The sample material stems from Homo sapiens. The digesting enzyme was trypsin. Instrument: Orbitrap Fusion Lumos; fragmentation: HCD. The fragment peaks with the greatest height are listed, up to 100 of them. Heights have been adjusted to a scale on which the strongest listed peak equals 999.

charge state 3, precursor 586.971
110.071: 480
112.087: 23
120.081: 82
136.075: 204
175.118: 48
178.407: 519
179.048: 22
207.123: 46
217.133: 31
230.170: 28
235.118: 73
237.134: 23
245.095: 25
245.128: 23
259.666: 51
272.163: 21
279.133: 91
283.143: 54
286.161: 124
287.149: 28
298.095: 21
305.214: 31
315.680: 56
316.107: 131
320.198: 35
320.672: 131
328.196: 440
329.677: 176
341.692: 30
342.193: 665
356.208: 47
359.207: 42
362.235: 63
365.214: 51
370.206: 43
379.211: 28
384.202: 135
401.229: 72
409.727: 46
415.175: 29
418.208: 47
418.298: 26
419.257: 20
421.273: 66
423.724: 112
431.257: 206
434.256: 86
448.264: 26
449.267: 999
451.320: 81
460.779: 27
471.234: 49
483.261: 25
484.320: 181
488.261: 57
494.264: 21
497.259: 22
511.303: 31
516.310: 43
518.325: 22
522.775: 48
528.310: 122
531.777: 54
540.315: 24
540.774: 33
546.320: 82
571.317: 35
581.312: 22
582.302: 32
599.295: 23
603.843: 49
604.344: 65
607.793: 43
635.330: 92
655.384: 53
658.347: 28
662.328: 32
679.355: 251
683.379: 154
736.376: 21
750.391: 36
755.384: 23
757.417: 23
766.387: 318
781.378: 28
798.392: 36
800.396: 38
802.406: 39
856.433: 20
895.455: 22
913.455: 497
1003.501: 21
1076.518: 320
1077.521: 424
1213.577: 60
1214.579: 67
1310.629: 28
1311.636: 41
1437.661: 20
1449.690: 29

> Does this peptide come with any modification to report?
Yes, namely a TMTpro tag on the N-terminus.

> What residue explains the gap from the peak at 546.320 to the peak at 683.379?
The gap amounts to 137.059; the matching residue is histidine (H) at residue mass 137.059.

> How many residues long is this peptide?
12 residues.

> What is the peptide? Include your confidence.
  (tmtpro)-GSPHYFSPFRPY [0.99]

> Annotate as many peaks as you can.
110.071: immonium H
112.087: immonium R-NH3
120.081: immonium F
136.075: immonium Y
207.123: internal PH-CO
217.133: internal PF-CO
235.118: internal PH
245.128: internal PF
279.133: y2
283.143: y4-NH3++
305.214: intact tag
342.193: b4++
362.235: b1
401.229: internal PFR
418.208: y3-NH3
421.273: a2
423.724: b5++
431.257: b2-H2O
449.267: b2
488.261: internal SPFR
497.259: b6++
518.325: a3
528.310: b3-H2O
540.774: b7++
546.320: b3
582.302: y4
655.384: a4
662.328: y5-NH3
679.355: y5
683.379: b4
766.387: y6
913.455: y7
1076.518: y8
1077.521: y8 isotope
1213.577: y9
1214.579: y9 isotope
1310.629: y10
1311.636: y10 isotope

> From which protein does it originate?
Serine/arginine-rich splicing factor 9 (SRSF9, Q13242), residues 210 to 221.